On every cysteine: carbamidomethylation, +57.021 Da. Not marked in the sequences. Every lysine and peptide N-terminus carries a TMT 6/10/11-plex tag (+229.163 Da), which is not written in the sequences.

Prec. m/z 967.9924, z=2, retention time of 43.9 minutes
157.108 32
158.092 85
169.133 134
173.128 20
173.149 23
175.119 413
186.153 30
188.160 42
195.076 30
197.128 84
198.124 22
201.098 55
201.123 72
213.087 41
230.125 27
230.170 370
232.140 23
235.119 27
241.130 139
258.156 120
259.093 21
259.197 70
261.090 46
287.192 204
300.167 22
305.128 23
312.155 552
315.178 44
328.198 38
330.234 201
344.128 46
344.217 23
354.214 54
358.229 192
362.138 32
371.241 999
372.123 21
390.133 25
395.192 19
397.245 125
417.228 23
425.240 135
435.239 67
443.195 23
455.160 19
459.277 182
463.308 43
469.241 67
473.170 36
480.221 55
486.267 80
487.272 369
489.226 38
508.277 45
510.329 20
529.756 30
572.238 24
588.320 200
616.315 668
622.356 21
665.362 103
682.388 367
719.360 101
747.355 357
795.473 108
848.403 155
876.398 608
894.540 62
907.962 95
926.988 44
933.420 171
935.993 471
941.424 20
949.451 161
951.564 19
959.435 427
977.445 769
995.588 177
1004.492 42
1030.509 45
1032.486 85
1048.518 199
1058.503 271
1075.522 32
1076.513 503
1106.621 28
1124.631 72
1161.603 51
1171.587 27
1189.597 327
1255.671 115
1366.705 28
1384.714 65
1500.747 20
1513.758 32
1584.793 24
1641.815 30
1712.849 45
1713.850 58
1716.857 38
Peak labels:
175.119 y1 +R
435.239 y3 +IM(ox)
287.192 b1 +G
358.229 b2 +A
487.272 b3 +E
616.315 b4 +E
747.355 b5 +M
876.398 b6 +E
977.445 b7 +T
1076.513 b8 +V
1189.597 b9 +I
1500.747 b12 +PVD
157.108 y1-H2O
158.092 y1-NH3
258.156 y2-CH4SO
305.128 y2-NH3
371.241 y3-CH4SO
417.228 y3-H2O
486.267 y4-CH4SO
682.388 y6-CH4SO
795.473 y7-CH4SO
894.540 y8-CH4SO
995.588 y9-CH4SO
1124.631 y10-CH4SO
1255.671 y11-CH4SO
1384.714 y12-CH4SO
1513.758 y13-CH4SO
1584.793 y14-CH4SO
959.435 b7-H2O
1058.503 b8-H2O
1171.587 b9-H2O
259.197 a1
330.234 a2
459.277 a3
588.320 a4
719.360 a5
848.403 a6
949.451 a7
1048.518 a8
1161.603 a9
935.993 parent-CH4SO 2+
169.133 int. PV-CO
173.128 int. TV-CO
197.128 int. PV
201.123 int. TV
259.093 int. EE
261.090 int. EM
312.155 int. PVD
344.128 int. MET-H2O
362.138 int. MET
372.123 int. EEM-H2O
390.133 int. EEM
425.240 int. IPVD
230.170 tag ion
Interpretation: GAEEMETVIPVDIM(ox)R
Reliability: very strong, 99%
Could also be: n/a
Modified residues: oxidation on M14
Formula: C79[13C]4H140N19[15N]O28S2
Theoretical neutral mass: 1933.9692 Da
Precursor mass error: +0.5 ppm
Intensity explained: 84%
Bonds covered: 11 of 14
From protein: Parkinson disease protein 7 homolog (Park7, O88767)
Position in protein: 13-27
Neutral mass: 1933.970 Da
Stretches of unproven order: P10-D12, I13-M14

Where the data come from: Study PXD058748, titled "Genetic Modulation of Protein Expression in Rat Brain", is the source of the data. This one is from Rattus norvegicus. The sample: material: whole brain. The sample was digested using trypsin. Instrument: Orbitrap Fusion (fragmentation by HCD).